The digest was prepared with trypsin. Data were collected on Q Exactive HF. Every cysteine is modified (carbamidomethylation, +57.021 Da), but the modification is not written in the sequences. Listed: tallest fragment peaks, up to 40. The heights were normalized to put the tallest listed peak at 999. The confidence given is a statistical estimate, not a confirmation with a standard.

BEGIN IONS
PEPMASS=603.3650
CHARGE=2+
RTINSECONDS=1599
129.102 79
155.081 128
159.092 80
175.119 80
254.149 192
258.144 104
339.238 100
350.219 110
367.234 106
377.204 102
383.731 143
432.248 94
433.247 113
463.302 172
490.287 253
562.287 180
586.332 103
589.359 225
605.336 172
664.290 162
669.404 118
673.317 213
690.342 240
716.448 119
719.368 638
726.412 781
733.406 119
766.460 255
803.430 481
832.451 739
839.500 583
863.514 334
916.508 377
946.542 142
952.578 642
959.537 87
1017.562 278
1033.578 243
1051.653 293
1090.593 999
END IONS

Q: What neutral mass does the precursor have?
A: 1204.715 Da = 2 × (m/z − 1.00728).

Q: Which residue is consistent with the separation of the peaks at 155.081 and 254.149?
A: gap=99.068; residue=valine (V); residue mass=99.068

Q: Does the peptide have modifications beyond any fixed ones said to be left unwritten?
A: The answer is no.

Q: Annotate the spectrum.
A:
y3+: 377.204
y4+: 490.287
y5+: 589.359
y6+: 726.412
y7+: 839.500
y8+: 952.578
y9+: 1051.653
b2+: 155.081
b3+: 254.149
b4+: 367.234
b7+: 716.448
y1-H2O+: 129.102
y2-H2O+: 258.144
a4+: 339.238
int(IHV): 350.219
int(VLIH): 463.302

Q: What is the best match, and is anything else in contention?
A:
1. GPVLIHVLTEK (near certain, 99%)

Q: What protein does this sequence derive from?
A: 1-deoxy-D-xylulose-5-phosphate synthase (PPAR00522_LOCUS18701, A0A7S0YPI9, Polytomella parva), residues 407 to 417.

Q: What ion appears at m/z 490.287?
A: The peak at m/z 490.287 is assigned to y4+, which represents the last 4 residues (LTEK), charge 1+.